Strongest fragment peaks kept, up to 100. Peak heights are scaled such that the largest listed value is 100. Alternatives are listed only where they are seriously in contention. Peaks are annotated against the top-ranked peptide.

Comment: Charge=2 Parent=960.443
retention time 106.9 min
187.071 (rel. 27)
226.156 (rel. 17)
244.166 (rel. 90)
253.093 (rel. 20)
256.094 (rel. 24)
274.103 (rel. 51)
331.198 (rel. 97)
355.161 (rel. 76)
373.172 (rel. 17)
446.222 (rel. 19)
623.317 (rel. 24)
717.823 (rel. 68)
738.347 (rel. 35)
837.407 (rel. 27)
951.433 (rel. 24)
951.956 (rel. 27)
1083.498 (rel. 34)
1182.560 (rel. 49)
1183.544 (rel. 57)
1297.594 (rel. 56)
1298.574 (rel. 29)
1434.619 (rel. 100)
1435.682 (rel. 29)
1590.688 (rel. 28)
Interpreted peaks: 244.166 y(2), 331.198 y(3), 446.222 y(4), 1083.498 y(9), 1182.560 y(10), 1297.594 y(11), 1434.619 y(12), 717.823 y(12)(2+), 187.071 b(2), 274.103 b(3), 373.172 b(4), 623.317 b(6), 738.347 b(7), 837.407 b(8), 226.156 y(2)-18, 256.094 b(3)-18, 355.161 b(4)-18, 951.433 precursor-18(2+), 253.093 int HD
Assignment: GESVLHDVSNC[Carbamidomethyl]YIDSPK
Assignment confidence: 0.99
Alternative assignments: n/a
Mods: carbamidomethylation on C11; Chemical formula: C81H126N22O30S; Calculated mass: 1918.8731 Da; Backbone bonds with an ion: 10 of 16; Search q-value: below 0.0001; Protein's organism: Pseudomonas aeruginosa

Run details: Organism of origin: Pseudomonas aeruginosa PAO1. The proteins had been digested by trypsin. Instrument used: Q Exactive.